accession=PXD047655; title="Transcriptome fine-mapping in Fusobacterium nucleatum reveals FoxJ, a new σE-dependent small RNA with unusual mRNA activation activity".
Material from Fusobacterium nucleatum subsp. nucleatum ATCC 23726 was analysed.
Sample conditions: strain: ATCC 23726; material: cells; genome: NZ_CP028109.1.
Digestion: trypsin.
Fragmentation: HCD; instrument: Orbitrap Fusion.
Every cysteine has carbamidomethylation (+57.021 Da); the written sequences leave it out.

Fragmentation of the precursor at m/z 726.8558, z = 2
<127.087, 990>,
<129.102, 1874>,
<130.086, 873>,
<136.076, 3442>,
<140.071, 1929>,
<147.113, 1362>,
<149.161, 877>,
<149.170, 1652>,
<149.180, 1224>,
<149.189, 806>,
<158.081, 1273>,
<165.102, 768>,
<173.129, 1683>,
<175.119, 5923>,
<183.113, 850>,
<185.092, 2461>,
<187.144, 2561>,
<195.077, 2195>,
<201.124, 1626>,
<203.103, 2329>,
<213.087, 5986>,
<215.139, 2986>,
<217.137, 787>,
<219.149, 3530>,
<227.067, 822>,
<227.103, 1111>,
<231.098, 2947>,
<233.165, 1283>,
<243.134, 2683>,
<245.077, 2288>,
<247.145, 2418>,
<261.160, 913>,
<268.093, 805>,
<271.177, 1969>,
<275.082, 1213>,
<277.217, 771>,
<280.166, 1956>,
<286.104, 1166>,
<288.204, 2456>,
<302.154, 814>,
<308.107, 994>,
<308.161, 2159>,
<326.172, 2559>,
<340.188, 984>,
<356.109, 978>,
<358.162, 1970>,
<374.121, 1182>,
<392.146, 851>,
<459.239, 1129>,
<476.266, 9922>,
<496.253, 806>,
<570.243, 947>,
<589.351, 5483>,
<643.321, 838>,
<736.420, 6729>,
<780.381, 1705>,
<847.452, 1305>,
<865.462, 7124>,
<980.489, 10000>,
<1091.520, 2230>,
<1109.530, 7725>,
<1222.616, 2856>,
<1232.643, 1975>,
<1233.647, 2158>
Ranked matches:
- ETLEDEFIGMIR: 0.99
Intensity explained: 66%
Cleavages seen: 9 of 11
Protein: Metallo-beta-lactamase domain protein (HMPREF0397_1576, D5REE1)
Species: Fusobacterium nucleatum
Annotated peaks:
- 175.119: y1
- 288.204: y2
- 476.266: y4
- 589.351: y5
- 736.420: y6
- 865.462: y7
- 980.489: y8
- 1109.530: y9
- 1222.616: y10
- 231.098: b2
- 271.177: y2-NH3
- 459.239: y4-NH3
- 847.452: y7-H2O
- 1091.520: y9-H2O
- 213.087: b2-H2O
- 326.172: b3-H2O
- 570.243: b5-H2O
- 203.103: a2
- 187.144: internal-TL-CO
- 215.139: internal-TL
- 227.067: internal-ED-H2O
- 233.165: internal-FI-CO
- 243.134: internal-LE
- 245.077: internal-ED
- 261.160: internal-FI
- 302.154: internal-IGM
- 356.109: internal-EDE-H2O
- 358.162: internal-LED
- 374.121: internal-EDE
- 392.146: internal-DEF
Likely interfering peptide: FVLFCNYPELIHFSYAR (3+), giving b2 247.145, y4 496.253, y5 643.321, y6 780.381, y10 1232.643